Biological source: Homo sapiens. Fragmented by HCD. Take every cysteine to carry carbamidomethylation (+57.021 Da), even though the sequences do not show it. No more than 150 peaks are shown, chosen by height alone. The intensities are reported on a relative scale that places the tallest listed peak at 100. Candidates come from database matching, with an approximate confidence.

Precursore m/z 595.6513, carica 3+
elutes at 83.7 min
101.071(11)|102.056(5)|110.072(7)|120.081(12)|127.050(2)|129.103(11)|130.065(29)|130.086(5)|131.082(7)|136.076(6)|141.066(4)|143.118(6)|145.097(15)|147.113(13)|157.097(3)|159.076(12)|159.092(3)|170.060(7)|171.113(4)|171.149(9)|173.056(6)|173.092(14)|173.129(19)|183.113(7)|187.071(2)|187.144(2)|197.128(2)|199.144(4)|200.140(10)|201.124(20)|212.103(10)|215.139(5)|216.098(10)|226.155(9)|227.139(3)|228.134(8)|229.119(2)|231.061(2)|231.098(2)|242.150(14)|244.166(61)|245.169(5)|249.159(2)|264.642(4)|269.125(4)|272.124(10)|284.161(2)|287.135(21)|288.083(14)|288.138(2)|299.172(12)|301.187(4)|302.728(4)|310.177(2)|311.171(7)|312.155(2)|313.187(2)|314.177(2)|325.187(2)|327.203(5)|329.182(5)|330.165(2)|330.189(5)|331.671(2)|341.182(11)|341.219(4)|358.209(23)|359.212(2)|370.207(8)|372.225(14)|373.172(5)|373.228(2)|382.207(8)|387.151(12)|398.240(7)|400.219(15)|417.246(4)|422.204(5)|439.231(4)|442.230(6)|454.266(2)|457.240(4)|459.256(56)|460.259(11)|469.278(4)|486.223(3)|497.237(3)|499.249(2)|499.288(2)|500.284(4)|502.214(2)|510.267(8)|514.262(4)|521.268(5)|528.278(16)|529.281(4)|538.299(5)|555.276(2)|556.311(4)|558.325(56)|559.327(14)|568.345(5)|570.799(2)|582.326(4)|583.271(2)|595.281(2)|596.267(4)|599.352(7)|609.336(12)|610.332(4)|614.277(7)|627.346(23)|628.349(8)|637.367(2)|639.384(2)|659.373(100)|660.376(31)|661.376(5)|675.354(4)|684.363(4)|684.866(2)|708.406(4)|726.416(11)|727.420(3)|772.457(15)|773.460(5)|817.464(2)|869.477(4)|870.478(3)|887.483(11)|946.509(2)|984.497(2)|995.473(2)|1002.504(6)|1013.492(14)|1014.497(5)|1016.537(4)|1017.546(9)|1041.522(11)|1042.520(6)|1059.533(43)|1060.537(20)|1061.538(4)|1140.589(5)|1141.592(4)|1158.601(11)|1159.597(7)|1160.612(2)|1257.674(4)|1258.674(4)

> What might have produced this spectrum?
ASAGIQVVGDDLTVTNPK
ID confidence: 0.99
Could also be: nothing close

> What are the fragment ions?
* 147.11 = y1
* 244.17 = y2
* 358.21 = y3
* 459.26 = y4
* 558.33 = y5
* 659.37 = y6
* 330.19 = y6^2+
* 772.46 = y7
* 887.48 = y8
* 1002.50 = y9
* 1059.53 = y10
* 1158.60 = y11
* 1257.67 = y12
* 159.08 = b2
* 287.14 = b4
* 400.22 = b5
* 528.28 = b6
* 627.35 = b7
* 726.42 = b8
* 1013.49 = b11
* 129.10 = y1-H2O
* 130.09 = y1-NH3
* 226.16 = y2-H2O
* 227.14 = y2-NH3
* 341.18 = y3-NH3
* 442.23 = y4-NH3
* 869.48 = y8-H2O
* 984.50 = y9-H2O
* 1041.52 = y10-H2O
* 521.27 = y10-H2O^2+
* 1140.59 = y11-H2O
* 570.80 = y11-H2O^2+
* 684.36 = y13-H2O^2+
* 141.07 = b2-H2O
* 212.10 = b3-H2O
* 269.13 = b4-H2O
* 382.21 = b5-H2O
* 510.27 = b6-H2O
* 609.34 = b7-H2O
* 708.41 = b8-H2O
* 995.47 = b11-H2O
* 131.08 = a2
* 372.23 = a5
* 500.28 = a6
* 599.35 = a7
* 143.12 = int. GI-CO
* 157.10 = int. VG
* 171.11 = int. GI
* 171.15 = int. VV-CO
* 173.06 = int. GD
* 173.13 = int. TV-CO
* 183.11 = int. TV-H2O
* 187.14 = int. LT-CO
* 197.13 = int. LT-H2O
* 199.14 = int. VV
* 200.14 = int. QV-CO
* 201.12 = int. TV
* 215.14 = int. LT
* 216.10 = int. TN
* 228.13 = int. QV
* 229.12 = int. DL
* 231.06 = int. DD
* 242.15 = int. IQ
* 272.12 = int. VGD
* 288.08 = int. GDD
* 299.17 = int. GIQ
* 312.16 = int. DLT-H2O
* 327.20 = int. QVV
* 329.18 = int. SAGI
* 330.17 = int. DLT
* 341.22 = int. IQV
* 370.21 = int. AGIQ
* 387.15 = int. VGDD
* 398.24 = int. GIQV
* 101.07 = imm. Q
* 245.17 = y2 isotope
* 288.14 = b4 isotope
* 359.21 = y3 isotope
* 373.23 = a5 isotope
* 460.26 = y4 isotope
* 529.28 = b6 isotope
* 559.33 = y5 isotope
* 628.35 = b7 isotope
* 660.38 = y6 isotope
* 661.38 = y6 2nd isotope
* 684.87 = y13-H2O^2+ isotope
* 727.42 = b8 isotope
* 773.46 = y7 isotope
* 870.48 = y8-H2O isotope
* 1014.50 = b11 isotope
* 1042.52 = y10-H2O isotope
* 1060.54 = y10 isotope
* 1061.54 = y10 2nd isotope
* 1141.59 = y11-H2O isotope
* 1159.60 = y11 isotope
* 1258.67 = y12 isotope

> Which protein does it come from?
Alpha-enolase (ENO1, P06733), residues 309 to 326.

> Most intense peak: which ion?
The peak at m/z 659.373 belongs to y6, i.e. the last 6 residues (TVTNPK), charge 1+.

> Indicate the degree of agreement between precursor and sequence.
Calc. m/z 595.6511, error +0.3 ppm.

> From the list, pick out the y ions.
y1, y2, y3, y4, y5, y6, y7, y8, y9, y10, y11 and y12.